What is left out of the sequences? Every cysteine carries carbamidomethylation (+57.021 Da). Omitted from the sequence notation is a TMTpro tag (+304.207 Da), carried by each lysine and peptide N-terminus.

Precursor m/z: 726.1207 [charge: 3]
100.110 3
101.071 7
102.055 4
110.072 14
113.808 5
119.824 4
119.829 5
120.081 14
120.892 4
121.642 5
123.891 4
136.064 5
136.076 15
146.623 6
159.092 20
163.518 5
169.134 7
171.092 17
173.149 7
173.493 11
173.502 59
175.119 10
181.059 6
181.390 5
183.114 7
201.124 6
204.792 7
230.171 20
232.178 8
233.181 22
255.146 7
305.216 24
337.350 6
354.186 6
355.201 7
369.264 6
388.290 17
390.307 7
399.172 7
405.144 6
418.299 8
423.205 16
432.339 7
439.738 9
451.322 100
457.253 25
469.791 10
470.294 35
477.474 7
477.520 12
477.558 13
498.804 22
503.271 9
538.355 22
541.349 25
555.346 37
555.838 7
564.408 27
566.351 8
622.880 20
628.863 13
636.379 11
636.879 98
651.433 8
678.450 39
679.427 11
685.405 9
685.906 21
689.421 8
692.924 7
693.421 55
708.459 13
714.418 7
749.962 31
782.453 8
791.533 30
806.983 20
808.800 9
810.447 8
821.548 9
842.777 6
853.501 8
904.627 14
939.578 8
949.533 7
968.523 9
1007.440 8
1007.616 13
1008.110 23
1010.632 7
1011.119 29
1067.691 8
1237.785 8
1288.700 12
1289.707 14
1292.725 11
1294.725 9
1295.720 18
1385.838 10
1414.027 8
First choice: KSDGIYIINLK, 0.99
Calculated mass: 2175.3449 Da; Share of listed intensity explained: 40%; Bonds covered: 9 of 10; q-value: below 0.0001; From protein: Small ribosomal subunit protein uS2 (Rpsa, P14206); Residues: 42-52; Species: Mus musculus; Observed mass: 2175.340 Da; Stretches of unproven order: S2-D3
Fragment ions: {"y1": 451.322, "y2": 564.408, "y3": 678.450, "y4": 791.533, "y5": 904.627, "y6": 1067.691, "y8": 1237.785, "b1^2": 369.264, "b3": 939.578, "b3^2": 470.294, "b4^2": 498.804, "b5^2": 555.346, "b6^2": 636.879, "b7": 1385.838, "b7^2": 693.421, "b8^2": 749.962, "b9^2": 806.983, "immonium Y": 136.076, "intact tag": 305.216}

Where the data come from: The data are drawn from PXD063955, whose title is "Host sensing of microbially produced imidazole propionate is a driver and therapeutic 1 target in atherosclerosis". The sample comes from Mus musculus. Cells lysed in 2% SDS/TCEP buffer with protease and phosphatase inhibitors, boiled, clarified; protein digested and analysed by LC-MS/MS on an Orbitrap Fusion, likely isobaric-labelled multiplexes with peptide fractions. Digestion protease: trypsin. MS/MS on Orbitrap Fusion, fragmentation by HCD.